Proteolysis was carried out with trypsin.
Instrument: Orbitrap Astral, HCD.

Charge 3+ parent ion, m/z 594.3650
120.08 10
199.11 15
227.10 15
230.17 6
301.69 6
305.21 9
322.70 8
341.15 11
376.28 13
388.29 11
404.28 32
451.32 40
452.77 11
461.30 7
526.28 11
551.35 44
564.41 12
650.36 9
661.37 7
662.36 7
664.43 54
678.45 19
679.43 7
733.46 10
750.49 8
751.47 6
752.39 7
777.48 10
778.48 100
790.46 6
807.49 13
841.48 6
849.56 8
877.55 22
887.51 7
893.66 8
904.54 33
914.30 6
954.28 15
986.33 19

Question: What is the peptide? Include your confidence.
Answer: [TMTpro]-VFLNVPENLK[TMTpro] [99%]

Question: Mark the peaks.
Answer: y(1) +K[TMTpro] (451.32); y(2) +L (564.41); y(3) +N (678.45); y(4) +E (807.49); y(5) +P (904.54); y(5)++ (452.77); b(1) +[TMTpro]-V (404.28); b(2) +F (551.35); b(3) +L (664.43); b(4) +N (778.48); b(5) +V (877.55); y(4)-NH3 (790.46); y(5)-NH3 (887.51); a(1) (376.28); a(4) (750.49); internal PE-CO (199.11); internal PE (227.10); internal PEN (341.15); immonium F (120.08); cleaved tag (305.21)